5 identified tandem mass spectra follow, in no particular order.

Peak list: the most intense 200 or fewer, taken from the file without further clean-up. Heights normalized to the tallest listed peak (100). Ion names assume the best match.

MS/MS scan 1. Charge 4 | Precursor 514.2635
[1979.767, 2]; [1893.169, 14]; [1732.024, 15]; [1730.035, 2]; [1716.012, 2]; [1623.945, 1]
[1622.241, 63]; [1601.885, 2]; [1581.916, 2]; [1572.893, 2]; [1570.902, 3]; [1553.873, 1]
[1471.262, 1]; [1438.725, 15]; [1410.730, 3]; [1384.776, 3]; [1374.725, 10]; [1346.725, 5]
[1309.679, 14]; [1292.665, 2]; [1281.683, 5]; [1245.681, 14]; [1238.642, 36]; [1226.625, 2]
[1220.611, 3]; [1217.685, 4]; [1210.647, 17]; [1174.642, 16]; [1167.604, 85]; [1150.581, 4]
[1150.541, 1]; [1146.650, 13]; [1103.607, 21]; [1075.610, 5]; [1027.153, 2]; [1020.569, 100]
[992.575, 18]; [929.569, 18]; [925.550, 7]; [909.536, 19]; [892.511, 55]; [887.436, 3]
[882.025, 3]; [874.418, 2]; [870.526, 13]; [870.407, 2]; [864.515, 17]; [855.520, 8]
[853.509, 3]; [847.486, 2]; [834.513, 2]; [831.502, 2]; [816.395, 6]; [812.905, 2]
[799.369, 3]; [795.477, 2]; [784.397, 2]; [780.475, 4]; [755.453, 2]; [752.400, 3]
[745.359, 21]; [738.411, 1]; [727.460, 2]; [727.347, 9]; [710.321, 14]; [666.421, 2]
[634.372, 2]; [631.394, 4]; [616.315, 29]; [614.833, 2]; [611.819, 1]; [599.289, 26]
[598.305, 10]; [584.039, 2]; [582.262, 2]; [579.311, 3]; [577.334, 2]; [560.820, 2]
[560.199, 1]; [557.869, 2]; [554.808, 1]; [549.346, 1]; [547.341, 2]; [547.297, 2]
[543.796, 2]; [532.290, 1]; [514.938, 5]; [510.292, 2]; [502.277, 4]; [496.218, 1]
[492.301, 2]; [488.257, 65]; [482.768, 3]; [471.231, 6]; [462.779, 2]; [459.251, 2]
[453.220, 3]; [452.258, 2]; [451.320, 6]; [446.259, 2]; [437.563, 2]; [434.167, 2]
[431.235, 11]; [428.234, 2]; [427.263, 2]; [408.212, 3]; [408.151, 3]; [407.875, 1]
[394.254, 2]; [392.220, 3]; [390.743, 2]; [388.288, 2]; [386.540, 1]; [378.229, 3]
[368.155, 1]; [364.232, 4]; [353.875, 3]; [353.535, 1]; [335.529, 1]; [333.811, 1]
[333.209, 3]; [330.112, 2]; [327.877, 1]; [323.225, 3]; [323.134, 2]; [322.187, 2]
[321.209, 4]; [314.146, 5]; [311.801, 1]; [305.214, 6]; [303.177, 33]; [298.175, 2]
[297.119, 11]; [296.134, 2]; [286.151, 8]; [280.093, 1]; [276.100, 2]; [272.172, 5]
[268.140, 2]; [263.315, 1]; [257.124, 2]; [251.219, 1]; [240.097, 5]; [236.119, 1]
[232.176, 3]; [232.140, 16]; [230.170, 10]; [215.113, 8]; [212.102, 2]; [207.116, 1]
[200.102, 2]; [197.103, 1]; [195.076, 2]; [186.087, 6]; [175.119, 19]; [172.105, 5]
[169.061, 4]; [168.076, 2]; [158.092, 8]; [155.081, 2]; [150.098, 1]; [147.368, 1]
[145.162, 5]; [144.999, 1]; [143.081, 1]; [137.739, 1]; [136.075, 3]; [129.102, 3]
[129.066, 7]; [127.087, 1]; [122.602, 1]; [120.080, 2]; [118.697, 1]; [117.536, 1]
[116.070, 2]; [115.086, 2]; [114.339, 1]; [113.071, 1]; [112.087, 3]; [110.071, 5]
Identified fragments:
ion	m/z
y1+	175.12
y2+	232.14
y3+	303.18
y4+	431.24
y5+	488.26
y6+	616.32
y7+	745.36
y8+	816.40
y9+	887.44
b3+	755.45
b3++	378.23
b4+	892.51
b4+++	298.18
b5+	1020.57
b6+	1167.60
b7+	1238.64
b8+	1309.68
b9+	1438.73
y1-NH3+	158.09
y2-NH3+	215.11
y3-NH3+	286.15
y5-NH3+	471.23
y5-NH3++	236.12
y6-NH3+	599.29
y7-H2O+	727.35
y8-NH3+	799.37
y9-NH3+	870.41
b5-NH3++	502.28
b6-CH4SO+	1103.61
b6-NH3+	1150.58
b7-CH4SO+	1174.64
b8-CH4SO+	1245.68
b9-CH4SO+	1374.73
a3+	727.46
a4+	864.52
a5+	992.58
a7+	1210.65
a8+	1281.68
a9+	1410.73
internal AA-CO	115.09
internal AG	129.07
internal AA	143.08
internal QG	186.09
internal QA	200.10
internal GQA	257.12
internal QM[Oxidation]	276.10
internal QGQ	314.15
immonium H	110.07
immonium R-NH3	112.09
immonium F	120.08
intact tag	305.21
Sequences that fit:
  [TMTpro]-RFFHQM[Oxidation]AAEQGQAGR	99%
Molecular formula: C82[13C]7H137N27[15N]2O25S
Matched intensity: 62%
Cleavages seen: 12 of 14
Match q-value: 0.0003
Species: Mus musculus

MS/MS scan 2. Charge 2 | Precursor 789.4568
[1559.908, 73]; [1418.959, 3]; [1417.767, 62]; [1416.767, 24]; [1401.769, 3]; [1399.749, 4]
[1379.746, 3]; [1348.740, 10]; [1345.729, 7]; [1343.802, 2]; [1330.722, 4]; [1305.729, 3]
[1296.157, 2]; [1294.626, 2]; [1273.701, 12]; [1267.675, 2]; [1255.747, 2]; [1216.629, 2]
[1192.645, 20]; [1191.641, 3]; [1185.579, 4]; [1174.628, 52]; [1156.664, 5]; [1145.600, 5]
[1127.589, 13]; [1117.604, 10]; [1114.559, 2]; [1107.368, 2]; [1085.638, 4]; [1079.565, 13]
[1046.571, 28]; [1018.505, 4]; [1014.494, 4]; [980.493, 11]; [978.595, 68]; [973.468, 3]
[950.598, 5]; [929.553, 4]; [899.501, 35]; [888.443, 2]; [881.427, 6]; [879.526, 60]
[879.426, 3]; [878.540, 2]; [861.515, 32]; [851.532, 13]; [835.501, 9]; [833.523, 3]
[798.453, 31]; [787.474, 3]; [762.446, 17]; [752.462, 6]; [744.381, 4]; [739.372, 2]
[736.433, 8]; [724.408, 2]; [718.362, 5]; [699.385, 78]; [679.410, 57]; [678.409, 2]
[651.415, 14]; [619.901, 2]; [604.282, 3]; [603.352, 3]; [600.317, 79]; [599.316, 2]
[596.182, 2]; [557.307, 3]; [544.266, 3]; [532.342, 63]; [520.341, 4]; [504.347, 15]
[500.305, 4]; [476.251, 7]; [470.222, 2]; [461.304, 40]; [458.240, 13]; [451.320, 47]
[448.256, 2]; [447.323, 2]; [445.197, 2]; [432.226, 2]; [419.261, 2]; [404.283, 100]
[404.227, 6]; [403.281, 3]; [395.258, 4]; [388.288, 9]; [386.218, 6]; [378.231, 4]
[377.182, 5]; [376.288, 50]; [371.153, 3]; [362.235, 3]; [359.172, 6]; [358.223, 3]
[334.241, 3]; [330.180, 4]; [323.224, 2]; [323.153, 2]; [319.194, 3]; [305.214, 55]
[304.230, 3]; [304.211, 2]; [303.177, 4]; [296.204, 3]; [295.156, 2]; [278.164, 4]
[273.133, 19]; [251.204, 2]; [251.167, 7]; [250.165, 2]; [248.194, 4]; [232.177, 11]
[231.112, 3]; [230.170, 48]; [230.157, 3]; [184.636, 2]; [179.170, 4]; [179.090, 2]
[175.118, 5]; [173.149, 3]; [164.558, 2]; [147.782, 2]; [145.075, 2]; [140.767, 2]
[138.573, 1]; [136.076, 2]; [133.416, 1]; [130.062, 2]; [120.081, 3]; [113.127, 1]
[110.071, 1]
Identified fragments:
ion	m/z
y1+	451.32
y2+	600.32
y3+	699.39
y4+	798.45
y5+	899.50
y6+	1046.57
y7+	1117.60
y8+	1174.63
b1+	404.28
b2+	461.30
b3+	532.34
b4+	679.41
b6+	879.53
b7+	978.60
b8+	1127.59
b5-H2O+	762.45
b6-H2O+	861.52
a1+	376.29
a3+	504.35
a4+	651.42
a6+	851.53
a7+	950.60
internal GAFT	377.18
immonium F	120.08
intact tag	305.21
Sequences that fit:
  [+304.2071]-VGAFTVVC[+45.9877]K[+304.2071]	90%
Species: Mus musculus

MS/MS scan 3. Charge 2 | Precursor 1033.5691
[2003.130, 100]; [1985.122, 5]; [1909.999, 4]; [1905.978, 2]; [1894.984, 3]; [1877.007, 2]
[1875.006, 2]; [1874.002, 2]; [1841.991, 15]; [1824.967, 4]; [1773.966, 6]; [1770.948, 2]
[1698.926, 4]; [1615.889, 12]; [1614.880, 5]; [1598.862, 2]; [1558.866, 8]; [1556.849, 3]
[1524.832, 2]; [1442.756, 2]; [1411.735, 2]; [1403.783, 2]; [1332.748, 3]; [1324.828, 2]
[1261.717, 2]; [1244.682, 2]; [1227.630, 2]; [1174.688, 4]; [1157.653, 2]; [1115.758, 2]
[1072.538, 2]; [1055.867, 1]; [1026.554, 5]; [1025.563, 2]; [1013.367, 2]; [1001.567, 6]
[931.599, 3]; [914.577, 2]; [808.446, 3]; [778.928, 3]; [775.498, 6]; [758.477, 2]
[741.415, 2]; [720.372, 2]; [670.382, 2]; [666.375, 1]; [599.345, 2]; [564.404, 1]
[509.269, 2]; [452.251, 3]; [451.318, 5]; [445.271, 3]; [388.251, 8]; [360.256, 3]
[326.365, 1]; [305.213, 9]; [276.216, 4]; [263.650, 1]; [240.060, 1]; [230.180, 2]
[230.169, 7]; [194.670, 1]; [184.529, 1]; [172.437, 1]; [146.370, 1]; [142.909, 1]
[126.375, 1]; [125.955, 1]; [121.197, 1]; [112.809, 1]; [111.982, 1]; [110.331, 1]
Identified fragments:
ion	m/z
y1+	451.32
y2+	564.40
y4+	775.50
y5+	931.60
y8+	1174.69
y9+	1261.72
y10+	1332.75
y11+	1403.78
y14+	1614.88
b1+	452.25
b2+	509.27
y4-NH3+	758.48
y5-NH3+	914.58
y8-NH3+	1157.65
y9-NH3+	1244.68
b2-CH4SO+	445.27
b4-CH4SO+	599.35
b5-CH4SO+	670.38
b6-CH4SO+	741.42
b11-CH4SO+	1227.63
prec-CH4SO++	1001.57
intact tag	305.21
Sequences that fit:
  [TMTpro]-M[Oxidation]GPGAASGGERPNLK[TMTpro]	90%
Molecular formula: C75[13C]14H150N22[15N]4O27S
Matched intensity: 22%
Cleavages seen: 10 of 14
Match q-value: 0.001
Species: Mus musculus

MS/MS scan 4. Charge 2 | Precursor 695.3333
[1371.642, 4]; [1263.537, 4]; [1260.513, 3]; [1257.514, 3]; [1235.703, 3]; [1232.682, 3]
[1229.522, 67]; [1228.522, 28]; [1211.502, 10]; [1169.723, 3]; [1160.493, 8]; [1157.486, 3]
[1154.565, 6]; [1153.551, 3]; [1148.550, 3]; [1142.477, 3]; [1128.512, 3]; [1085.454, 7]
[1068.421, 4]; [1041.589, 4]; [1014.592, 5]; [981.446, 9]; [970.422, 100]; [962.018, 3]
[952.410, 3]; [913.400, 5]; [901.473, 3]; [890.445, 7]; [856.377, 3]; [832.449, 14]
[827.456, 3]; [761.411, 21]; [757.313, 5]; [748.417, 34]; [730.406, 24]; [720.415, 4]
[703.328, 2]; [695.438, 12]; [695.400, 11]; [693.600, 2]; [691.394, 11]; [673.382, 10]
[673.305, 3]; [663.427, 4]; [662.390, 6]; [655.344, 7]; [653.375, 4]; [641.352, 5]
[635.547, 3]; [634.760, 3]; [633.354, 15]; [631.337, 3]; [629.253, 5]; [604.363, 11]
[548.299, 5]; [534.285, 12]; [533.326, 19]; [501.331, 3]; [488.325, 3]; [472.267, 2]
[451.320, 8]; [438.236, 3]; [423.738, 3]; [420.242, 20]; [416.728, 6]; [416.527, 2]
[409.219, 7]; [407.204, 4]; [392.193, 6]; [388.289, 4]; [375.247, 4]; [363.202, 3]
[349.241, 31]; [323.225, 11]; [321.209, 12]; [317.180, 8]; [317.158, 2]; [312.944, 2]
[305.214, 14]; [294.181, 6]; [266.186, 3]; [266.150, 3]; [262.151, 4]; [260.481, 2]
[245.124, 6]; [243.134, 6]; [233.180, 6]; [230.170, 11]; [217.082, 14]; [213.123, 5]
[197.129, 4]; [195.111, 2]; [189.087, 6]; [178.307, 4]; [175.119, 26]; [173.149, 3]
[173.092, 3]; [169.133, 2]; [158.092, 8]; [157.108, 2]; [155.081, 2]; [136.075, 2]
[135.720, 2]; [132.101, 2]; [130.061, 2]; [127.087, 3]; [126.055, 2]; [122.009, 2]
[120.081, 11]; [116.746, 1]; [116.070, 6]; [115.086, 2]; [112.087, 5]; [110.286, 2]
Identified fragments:
ion	m/z
y1+	175.12
y2+	262.15
y3+	409.22
y5+	629.25
y6+	757.31
y7+	856.38
y8+	913.40
y9+	970.42
b1+	420.24
b3+	534.29
b4+	633.35
b5+	761.41
b6+	832.45
b7+	981.45
b8+	1128.51
y1-H2O+	157.11
y1-NH3+	158.09
y2-NH3+	245.12
y3-NH3+	392.19
y9-H2O+	952.41
immonium R-NH3	112.09
immonium F	120.08
intact tag	305.21
Sequences that fit:
  [+304.2071]-DGGVQAC[+45.9877]FSR	90%
Species: Mus musculus

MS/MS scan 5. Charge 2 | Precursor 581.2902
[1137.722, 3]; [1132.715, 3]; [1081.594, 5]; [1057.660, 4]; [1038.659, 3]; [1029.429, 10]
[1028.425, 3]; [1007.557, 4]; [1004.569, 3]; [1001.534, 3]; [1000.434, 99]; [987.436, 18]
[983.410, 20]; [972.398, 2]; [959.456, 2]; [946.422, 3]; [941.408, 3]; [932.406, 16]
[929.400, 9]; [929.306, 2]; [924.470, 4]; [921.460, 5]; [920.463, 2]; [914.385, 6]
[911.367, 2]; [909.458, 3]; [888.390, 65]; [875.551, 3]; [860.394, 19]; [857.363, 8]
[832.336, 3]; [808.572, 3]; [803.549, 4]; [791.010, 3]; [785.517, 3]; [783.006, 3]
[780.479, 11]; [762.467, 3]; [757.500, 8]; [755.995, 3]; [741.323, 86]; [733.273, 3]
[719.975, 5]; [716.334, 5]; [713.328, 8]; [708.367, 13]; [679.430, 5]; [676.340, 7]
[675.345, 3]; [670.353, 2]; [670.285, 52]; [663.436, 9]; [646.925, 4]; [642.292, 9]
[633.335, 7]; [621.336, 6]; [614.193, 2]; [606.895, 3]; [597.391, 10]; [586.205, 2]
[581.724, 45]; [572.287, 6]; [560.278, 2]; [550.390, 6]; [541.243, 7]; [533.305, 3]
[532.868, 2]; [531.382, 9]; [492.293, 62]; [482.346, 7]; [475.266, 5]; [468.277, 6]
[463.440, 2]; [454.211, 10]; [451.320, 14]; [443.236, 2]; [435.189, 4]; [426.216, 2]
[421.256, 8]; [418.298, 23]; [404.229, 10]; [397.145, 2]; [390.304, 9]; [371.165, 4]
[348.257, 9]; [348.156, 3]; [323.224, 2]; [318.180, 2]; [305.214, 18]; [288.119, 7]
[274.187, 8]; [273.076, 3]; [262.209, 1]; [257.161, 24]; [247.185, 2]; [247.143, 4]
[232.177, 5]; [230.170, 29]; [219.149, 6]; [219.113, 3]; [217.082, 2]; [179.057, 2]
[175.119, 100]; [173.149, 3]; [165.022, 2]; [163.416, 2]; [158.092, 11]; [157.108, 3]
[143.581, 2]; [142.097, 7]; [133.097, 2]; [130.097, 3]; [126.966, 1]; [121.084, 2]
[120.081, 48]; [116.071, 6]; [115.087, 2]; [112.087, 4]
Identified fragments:
ion	m/z
y1+	175.12
y2+	274.19
y3+	421.26
y4+	492.29
y5+	621.34
y6+	708.37
b1+	454.21
b2+	541.24
b3+	670.29
b4+	741.32
b5+	888.39
y1-H2O+	157.11
y1-NH3+	158.09
y2-NH3+	257.16
y3-NH3+	404.23
y4-NH3+	475.27
a1+	426.22
a3+	642.29
a4+	713.33
a5+	860.39
prec-H2O++	572.29
internal SE	217.08
internal AF	219.11
internal FV-CO	219.15
internal FV	247.14
internal SEA	288.12
internal AFV	318.18
internal EAF	348.16
internal SEAF	435.19
immonium R-NH3	112.09
immonium F	120.08
intact tag	305.21
immonium F M+1	121.08
Sequences that fit:
  [+304.2071]-C[+45.9877]SEAFVR	90%
Species: Mus musculus

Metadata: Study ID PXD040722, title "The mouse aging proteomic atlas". This one is from Mus musculus. Peptides were produced with trypsin as the protease. Instrument for these spectra: Orbitrap Fusion Lumos.